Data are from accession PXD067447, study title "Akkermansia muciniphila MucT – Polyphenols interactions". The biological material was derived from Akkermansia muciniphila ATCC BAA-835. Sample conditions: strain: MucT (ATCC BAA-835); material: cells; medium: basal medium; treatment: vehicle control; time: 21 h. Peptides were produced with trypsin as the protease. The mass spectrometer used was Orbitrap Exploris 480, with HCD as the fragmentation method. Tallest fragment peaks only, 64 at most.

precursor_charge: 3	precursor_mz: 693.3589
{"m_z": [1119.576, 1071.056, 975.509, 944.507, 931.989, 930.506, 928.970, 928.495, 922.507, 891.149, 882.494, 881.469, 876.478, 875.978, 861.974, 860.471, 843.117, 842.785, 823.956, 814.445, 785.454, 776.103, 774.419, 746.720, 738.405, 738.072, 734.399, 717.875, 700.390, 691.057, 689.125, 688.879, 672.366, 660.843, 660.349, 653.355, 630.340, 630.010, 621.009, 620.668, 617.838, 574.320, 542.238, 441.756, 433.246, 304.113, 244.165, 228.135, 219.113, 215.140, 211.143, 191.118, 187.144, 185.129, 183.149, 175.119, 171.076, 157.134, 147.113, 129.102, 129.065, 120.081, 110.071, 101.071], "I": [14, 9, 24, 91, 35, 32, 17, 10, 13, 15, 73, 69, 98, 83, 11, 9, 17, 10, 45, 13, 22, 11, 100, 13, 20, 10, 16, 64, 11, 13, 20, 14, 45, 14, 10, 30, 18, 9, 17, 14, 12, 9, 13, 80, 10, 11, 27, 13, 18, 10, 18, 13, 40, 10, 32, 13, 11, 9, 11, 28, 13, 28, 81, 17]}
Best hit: GASTDVIEASARAYLNAVNR (0.99)
Modifications: none
Chemical formula: C87H144N28O31
Theoretical neutral mass: 2077.0552 Da
Share of listed intensity explained: 26%
Protein: 2-isopropylmalate synthase (leuA, B2ULC1)
Residues the ladder does not order: G1-A2, A11-N19
Fragment assignments: 175.119 y(1), 574.320 y(10)(2+), 617.838 y(11)(2+), 653.355 y(12)(2+), 717.875 y(13)(2+), 774.419 y(14)(2+), 823.956 y(15)(2+), 881.469 y(16)(2+), 931.989 y(17)(2+), 975.509 y(18)(2+), 129.065 b(2), 101.071 a(2), 304.113 internal STD